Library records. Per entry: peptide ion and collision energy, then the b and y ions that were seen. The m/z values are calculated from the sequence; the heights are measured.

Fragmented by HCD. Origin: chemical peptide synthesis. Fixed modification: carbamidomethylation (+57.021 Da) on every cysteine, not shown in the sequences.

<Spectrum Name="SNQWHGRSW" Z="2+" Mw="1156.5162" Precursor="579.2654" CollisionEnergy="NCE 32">
<mz>202.082 205.097 292.129 321.659 330.141 414.699 433.704 448.230 477.220 478.728 505.252 516.220 535.749 642.311 653.279 828.390 866.402 953.434 956.449</mz>
<intensity>2199 500 500 1200 3300 700 800 500 500 700 6801 800 800 9999 700 6401 500 300 1899</intensity>
<label>"b2" "y1" "y2" "y5 2+" "b3" "y6 2+" "b7 2+" "y3" "b8 2+" "y7 2+" "y4" "b4" "y8 2+" "y5" "b5" "y6" "b7" "b8" "y7"</label>
</Spectrum>

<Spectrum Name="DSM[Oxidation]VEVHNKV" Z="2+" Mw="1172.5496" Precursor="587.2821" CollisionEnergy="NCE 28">
<mz>118.086 203.066 246.181 350.102 360.224 412.735 449.170 486.253 497.283 596.352 725.394 814.340 824.462 928.383 971.498</mz>
<intensity>2900 1700 2900 9999 6098 800 1999 6801 5800 5097 8598 1999 7597 1300 1899</intensity>
<label>"y1" "b2" "y2" "b3" "y3" "y7 2+" "b4" "y8 2+" "y4" "y5" "y6" "b7" "y7" "b8" "y8"</label>
</Spectrum>

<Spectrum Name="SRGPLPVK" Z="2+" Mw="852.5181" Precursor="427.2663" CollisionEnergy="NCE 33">
<mz>147.113 199.611 244.140 246.181 256.153 301.162 304.679 343.234 398.215 511.299 608.352 610.392 707.420</mz>
<intensity>2700 200 300 400 400 200 2600 1300 200 9999 200 200 1800</intensity>
<label>"y1" "b4 2+" "b2" "y2" "b5 2+" "b3" "b6 2+" "y3" "b4" "b5" "b6" "y6" "b7"</label>
</Spectrum>

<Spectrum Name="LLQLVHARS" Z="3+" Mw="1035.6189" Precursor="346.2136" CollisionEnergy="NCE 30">
<mz>106.050 227.175 235.627 262.151 285.161 333.188 341.703 355.234 405.733 462.275 470.247 569.315 682.399 810.458</mz>
<intensity>300 500 5297 800 1700 4599 1200 1200 900 1000 9999 8598 7699 1000</intensity>
<label>"y1" "b2" "y4 2+" "y2" "y5 2+" "y3" "y6 2+" "b3" "y7 2+" "y8 2+" "y4" "y5" "y6" "y7"</label>
</Spectrum>

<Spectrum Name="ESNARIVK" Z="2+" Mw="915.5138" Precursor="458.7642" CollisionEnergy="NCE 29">
<mz>147.113 217.082 246.181 279.635 336.177 350.727 359.265 394.243 515.366 558.263 586.404 671.347 700.446 770.416 787.478</mz>
<intensity>9999 900 1899 200 300 800 300 3601 1200 1999 1800 3200 4799 5297 2099</intensity>
<label>"y1" "b2" "y2" "b5 2+" "b6 2+" "y6 2+" "y3" "y7 2+" "y4" "b5" "y5" "b6" "y6" "b7" "y7"</label>
</Spectrum>

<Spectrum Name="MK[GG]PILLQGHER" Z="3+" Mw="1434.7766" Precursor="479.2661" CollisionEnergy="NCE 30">
<mz>175.119 221.114 249.625 304.162 313.654 349.207 370.196 374.186 405.749 426.738 441.220 483.280 498.242 531.806 584.322 626.300 652.875 697.407 739.385 810.491 852.469 965.553 1062.605</mz>
<intensity>1600 400 600 900 500 200 800 2600 100 1600 1100 800 7900 9999 2500 7797 1300 3601 5097 900 6000 800 400</intensity>
<label>"y1" "y3 2+" "y4 2+" "y2" "y5 2+" "b5 2+" "y6 2+" "b2" "b6 2+" "y7 2+" "y3" "y8 2+" "y4" "y9 2+" "b4" "y5" "y10 2+" "b5" "y6" "b6" "y7" "y8" "y9"</label>
</Spectrum>

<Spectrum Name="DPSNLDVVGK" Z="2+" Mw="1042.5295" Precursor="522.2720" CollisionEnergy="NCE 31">
<mz>147.113 204.134 213.087 300.119 303.203 402.271 414.162 464.759 517.298 527.246 630.382 642.273 741.341 744.425 831.457 840.410</mz>
<intensity>1700 9301 4199 2099 5898 3000 1300 6601 4799 1700 4499 1100 1100 5600 9999 700</intensity>
<label>"y1" "y2" "b2" "b3" "y3" "y4" "b4" "y9 2+" "y5" "b5" "y6" "b6" "b7" "y7" "y8" "b8"</label>
</Spectrum>

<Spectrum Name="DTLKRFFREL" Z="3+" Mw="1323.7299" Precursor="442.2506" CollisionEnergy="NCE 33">
<mz>132.102 217.082 307.685 417.246 434.245 498.293 554.835 564.314 605.359 711.382</mz>
<intensity>300 1100 200 300 1500 9999 9599 300 1500 400</intensity>
<label>"y1" "b2" "b5 2+" "y3" "y6 2+" "y7 2+" "y8 2+" "y4" "y9 2+" "y5"</label>
</Spectrum>

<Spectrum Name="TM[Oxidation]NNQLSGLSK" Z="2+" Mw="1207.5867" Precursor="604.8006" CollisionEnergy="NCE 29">
<mz>147.113 234.145 249.090 347.229 363.133 404.250 477.176 491.282 554.277 604.366 718.319 732.425 846.468 960.511 975.456 1107.546</mz>
<intensity>1000 3300 3401 400 600 2300 600 4399 900 4099 400 1300 2199 9999 200 300</intensity>
<label>"y1" "y2" "b2" "y3" "b3" "y4" "b4" "y5" "y10 2+" "y6" "b6" "y7" "y8" "y9" "b9" "y10"</label>
</Spectrum>

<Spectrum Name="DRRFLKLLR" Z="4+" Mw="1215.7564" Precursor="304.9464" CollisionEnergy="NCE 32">
<mz>175.119 201.147 214.622 272.135 288.156 288.203 310.527 344.698 401.287 408.746 428.236 529.382 575.305 688.389</mz>
<intensity>8100 100 5898 500 2199 9999 200 1000 3798 1800 600 500 200 100</intensity>
<label>"y1" "y3 2+" "b3 2+" "b2" "b4 2+" "y2" "b7 3+" "b5 2+" "y3" "b6 2+" "b3" "y4" "b4" "b5"</label>
</Spectrum>

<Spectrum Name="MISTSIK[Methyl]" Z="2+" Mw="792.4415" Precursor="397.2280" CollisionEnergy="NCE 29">
<mz>161.128 245.132 274.213 361.245 462.292 549.324 662.408</mz>
<intensity>900 600 500 600 600 9999 2700</intensity>
<label>"y1" "b2" "y2" "y3" "y4" "y5" "y6"</label>
</Spectrum>

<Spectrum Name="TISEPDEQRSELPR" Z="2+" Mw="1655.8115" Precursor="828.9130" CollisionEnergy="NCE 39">
<mz>175.119 215.139 272.172 302.171 385.256 443.249 507.770 514.298 601.330 613.810 721.847 1056.496 1143.528 1226.612 1272.570</mz>
<intensity>8598 9799 7402 3000 6801 7201 9999 1600 5898 9501 700 600 500 600 2700</intensity>
<label>"y1" "b2" "y2" "b3" "y3" "y7 2+" "y8 2+" "y4" "y5" "y10 2+" "y12 2+" "b9" "b10" "y10" "b11"</label>
</Spectrum>

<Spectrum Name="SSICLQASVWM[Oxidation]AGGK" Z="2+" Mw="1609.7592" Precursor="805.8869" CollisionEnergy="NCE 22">
<mz>204.134 261.156 288.155 332.193 448.186 479.228 561.270 662.313 665.308 689.329 718.855 760.366 764.376 847.398 851.408 922.445 946.466 1050.504 1132.546 1163.588 1279.581 1323.618 1350.618</mz>
<intensity>800 1500 800 2600 3200 2400 2199 5200 6601 2099 3000 3100 2600 200 9599 9999 300 8598 200 5400 700 2900 300</intensity>
<label>"y2" "y3" "b3" "y4" "b4" "y5" "b5" "y12 2+" "y6" "b6" "y13 2+" "b7" "y7" "b8" "y8" "y9" "b9" "y10" "b10" "y11" "b11" "y12" "b12"</label>
</Spectrum>